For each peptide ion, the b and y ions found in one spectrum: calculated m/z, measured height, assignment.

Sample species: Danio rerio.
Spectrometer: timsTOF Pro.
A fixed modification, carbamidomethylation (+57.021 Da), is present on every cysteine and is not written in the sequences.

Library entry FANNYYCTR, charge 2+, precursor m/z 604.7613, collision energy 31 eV
276.167	23 y2
333.156	50 b3
436.197	96 y3
447.199	17 b4
599.261	100 y4
610.262	12 b5
762.324	32 y5
773.325	17 b6
876.367	36 y6
990.410	31 y7
1061.447	12 y8

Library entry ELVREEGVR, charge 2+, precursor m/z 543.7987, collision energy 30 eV
243.134	13 b2
274.187	38 y2
331.209	100 y3
342.202	45 b3
460.251	74 y4
498.303	71 b4
589.294	58 y5
627.346	84 b5
756.389	88 b6
813.410	96 b7
912.479	28 b8

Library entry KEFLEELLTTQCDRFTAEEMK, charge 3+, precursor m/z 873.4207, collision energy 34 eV
278.153	95 y2
407.196	30 y3
506.250	79 y8++
518.297	52 b4
607.276	64 y5
647.340	14 b5
708.323	17 y6
758.332	85 y12++
855.392	47 y7
865.398	80 y14++
889.467	70 b7
921.940	30 y15++
986.461	71 y16++
1002.551	14 b8
1050.982	17 y17++
1106.533	45 b18++
1107.525	24 y18++
1181.059	100 y19++
1236.575	36 b20++
1245.580	82 y20++

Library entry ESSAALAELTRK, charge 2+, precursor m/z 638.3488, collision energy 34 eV
303.214	55 y2
304.114	84 b3
375.151	68 b4
404.262	55 y3
446.188	53 b5
517.346	58 y4
559.272	55 b6
646.388	100 y5
717.425	78 y6
759.352	59 b8
830.509	73 y7
901.547	65 y8
972.584	50 y9
1059.616	31 y10
1129.585	18 b11

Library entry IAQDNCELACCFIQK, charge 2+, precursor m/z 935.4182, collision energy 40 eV
275.171	50 y2
313.187	64 b3
428.214	41 b4
535.324	45 y4
542.257	62 b5
695.354	66 y5
702.288	46 b6
831.330	32 b7
855.385	68 y6
926.422	100 y7
944.414	66 b8
1015.451	59 b9
1039.506	20 y8

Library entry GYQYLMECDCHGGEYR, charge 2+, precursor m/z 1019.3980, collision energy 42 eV
338.182	45 y2
349.151	35 b3
467.225	24 y3
512.214	57 b4
524.246	36 y4
581.268	47 y5
625.298	100 b5
718.327	71 y6
756.339	17 b6
878.357	42 y7
885.381	25 b7
993.384	11 y8
1045.412	13 b8
1153.415	48 y9
1282.458	8 y10
1413.498	38 y11
1457.528	28 b11
1689.645	8 y13

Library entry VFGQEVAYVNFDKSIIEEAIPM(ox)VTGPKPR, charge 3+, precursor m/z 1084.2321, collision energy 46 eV
247.144	45 b2
272.172	36 y2
304.166	36 b3
432.224	31 b4
451.250	51 y8++
499.776	100 y9++
554.341	17 y5
556.318	38 y10++
561.267	61 b5
655.389	30 y6
656.358	28 y12++
660.335	93 b6
720.879	42 y13++
731.372	82 b7
749.372	8 b13++
754.457	7 y7
777.421	37 y14++
849.430	35 b15++
877.479	36 y16++
894.436	47 b8
901.492	20 y8
905.972	42 b16++
941.527	33 y17++
970.494	37 b17++
993.504	7 b9
998.545	81 y9
1035.015	34 b18++
1070.533	42 b19++
1072.575	29 y19++
1127.076	8 b20++
1129.596	27 y20++
1179.130	8 y21++
1254.615	15 b11
1260.662	20 y22++
1296.181	16 y23++
1311.709	8 y12
1345.715	26 y24++
1410.236	20 y25++
1502.776	32 y27++

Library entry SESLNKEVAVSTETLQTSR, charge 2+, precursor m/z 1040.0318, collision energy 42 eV
262.151	22 y2
304.114	14 b3
363.199	43 y3
417.198	42 b4
491.257	33 y4
531.241	24 b5
604.341	20 y5
659.336	30 b6
705.389	59 y6
788.378	50 b7
834.432	24 y7
887.447	76 b8
935.479	23 y8
958.484	30 b9
1022.511	100 y9
1057.552	32 b10
1121.580	38 y10
1144.584	12 b11
1192.617	31 y11
1245.632	11 b12
1291.685	19 y12
1374.675	6 b13
1420.728	11 y13
1475.722	11 b14

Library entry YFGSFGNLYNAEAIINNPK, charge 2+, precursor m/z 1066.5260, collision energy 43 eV
244.166	11 y2
311.139	26 b2
358.208	27 y3
368.160	21 b3
455.193	28 b4
472.251	55 y4
585.336	100 y5
602.261	13 b5
659.282	9 b6
698.420	31 y6
769.457	54 y7
773.325	25 b7
886.409	27 b8
898.499	20 y8
969.536	10 y9
1049.473	23 b9
1083.579	51 y10
1163.516	4 b10
1234.553	20 b11
1246.643	21 y11
1473.770	4 y13
1530.791	29 y14
1547.717	4 b14

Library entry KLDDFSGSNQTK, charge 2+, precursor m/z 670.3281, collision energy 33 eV
242.186	22 b2
248.160	12 y2
357.213	87 b3
376.219	17 y3
472.240	100 b4
490.262	45 y4
577.294	30 y5
619.309	34 b5
634.315	84 y6
706.341	38 b6
721.348	34 y7
763.362	30 b7
850.394	5 b8
868.416	25 y8
964.437	24 b9
983.443	13 y9
1092.496	5 b10
1098.470	39 y10
1193.543	16 b11
1211.554	27 y11

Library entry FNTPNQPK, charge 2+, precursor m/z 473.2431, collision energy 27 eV
244.166	23 y2
262.119	12 b2
363.166	18 b3
372.224	23 y3
486.267	63 y4
574.262	4 b5
583.320	100 y5
684.367	48 y6
702.321	9 b6
798.410	41 y7

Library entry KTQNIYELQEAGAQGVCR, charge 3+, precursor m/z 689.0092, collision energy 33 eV
230.150	19 b2
293.171	38 b5++
310.153	9 y5++
335.150	83 y2
345.671	33 y6++
358.208	25 b3
374.703	9 b6++
409.701	47 y8++
439.224	100 b7++
472.251	16 b4
474.222	37 y9++
491.239	67 y4
495.766	35 b8++
538.251	53 y10++
559.796	97 b9++
585.336	44 b5
594.793	51 y11++
619.298	50 y5
624.317	40 b10++
659.836	22 b11++
688.346	10 b12++
690.335	31 y6
723.865	9 b13++
740.846	35 y13++
747.357	9 y7
748.399	97 b6
816.405	51 b15++
818.394	92 y8
877.441	96 b7
918.439	18 y16++
947.436	70 y9
990.525	24 b8
1075.495	43 y10